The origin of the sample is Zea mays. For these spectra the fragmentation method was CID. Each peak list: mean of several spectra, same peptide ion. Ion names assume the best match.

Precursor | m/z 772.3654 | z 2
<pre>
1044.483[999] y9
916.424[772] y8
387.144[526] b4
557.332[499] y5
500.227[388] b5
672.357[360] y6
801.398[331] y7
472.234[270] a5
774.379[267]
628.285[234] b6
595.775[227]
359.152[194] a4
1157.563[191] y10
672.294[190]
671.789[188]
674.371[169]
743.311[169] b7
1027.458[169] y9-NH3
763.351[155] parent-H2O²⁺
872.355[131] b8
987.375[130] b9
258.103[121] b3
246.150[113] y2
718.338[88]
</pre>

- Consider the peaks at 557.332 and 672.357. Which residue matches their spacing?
  With a residue mass of 115.027, aspartate (D) matches the gap of 115.025.

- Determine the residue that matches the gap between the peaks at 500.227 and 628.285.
  The two peaks differ by 128.058; this matches glutamine (Q), residue mass 128.059.

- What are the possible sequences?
  AADEIQDEDPTIAR (99%)

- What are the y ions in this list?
  y2, y5, y6, y7, y8, y9 and y10.

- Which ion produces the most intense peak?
  The peak at m/z 1044.483 is assigned to y9, which represents the last 9 residues (QDEDPTIAR), charge 1+.

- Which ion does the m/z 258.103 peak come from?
  m/z 258.103 is assigned as b3, that is, the first 3 residues (AAD), charge 1+.